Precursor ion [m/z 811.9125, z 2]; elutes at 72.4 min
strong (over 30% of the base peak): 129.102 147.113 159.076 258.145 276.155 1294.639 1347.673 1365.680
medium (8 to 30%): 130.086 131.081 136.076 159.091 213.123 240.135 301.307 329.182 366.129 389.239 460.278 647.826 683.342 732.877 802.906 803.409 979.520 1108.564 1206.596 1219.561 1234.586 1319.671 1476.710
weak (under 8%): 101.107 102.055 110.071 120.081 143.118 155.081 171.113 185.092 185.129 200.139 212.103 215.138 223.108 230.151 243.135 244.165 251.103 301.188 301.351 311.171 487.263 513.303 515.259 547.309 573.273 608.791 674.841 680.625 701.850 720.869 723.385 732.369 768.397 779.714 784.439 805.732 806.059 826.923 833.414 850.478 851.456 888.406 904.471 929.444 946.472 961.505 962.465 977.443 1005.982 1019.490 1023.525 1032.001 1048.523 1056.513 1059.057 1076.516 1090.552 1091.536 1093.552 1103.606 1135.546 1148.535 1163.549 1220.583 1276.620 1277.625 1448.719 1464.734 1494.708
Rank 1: SAVAWEERFSALEK
How sure: 99%
Could also be: -
Mods: none
Calculated monoisotopic mass: 1621.8100 Da
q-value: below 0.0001
Source protein: Spectrin beta chain (Sptbn2, Q68FG2)
Location: 2061-2074
Identified fragments:
258.145,b3+
147.113,y1+
1365.680,y11+
159.076,b2+
1347.673,b12+
1294.639,y10+
276.155,y2+
129.102,y1-H2O+
1234.586,b11+
130.086,y1-NH3+
683.342,y11++
1476.710,b13+
1108.564,y9+
329.182,b4+
732.877,y12++
1319.671,a12+
979.520,y8+
389.239,y3+
240.135,b3-H2O+
647.826,y10++
803.409,precursor-H2O++ isotope
131.081,a2+
159.091,imm. W
460.278,y4+
802.906,precursor-H2O++
1206.596,a11+
1090.552,y9-H2O+
850.478,y7+
1163.549,b10+
102.055,imm. E
929.444,b8+
1091.536,y9-NH3+
1076.516,b9+
1448.719,a13+
547.309,y5+
120.081,imm. F
171.113,int. AV
768.397,y13++
1277.625,y10-NH3+
515.259,b5+
487.263,a5+
573.273,b10-H2O++
1135.546,a10+
608.791,b11-H2O++
243.135,int. LE
1276.620,y10-H2O+
143.118,int. AV-CO
215.138,int. LE-CO
1048.523,a9+
1464.734,y12+
311.171,b4-H2O+
301.188,a4+
230.151,a3+
961.505,y8-H2O+
185.129,int. AL
101.107,imm. K

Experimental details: The sample material stems from Mus musculus. Sample details: strain: C57BL/10J; extract: SDS lysate, MED FASP LysC and trypsin digest. Cleaved with trypsin. Spectra were acquired by HCD fragmentation; the instrument was Q Exactive HF.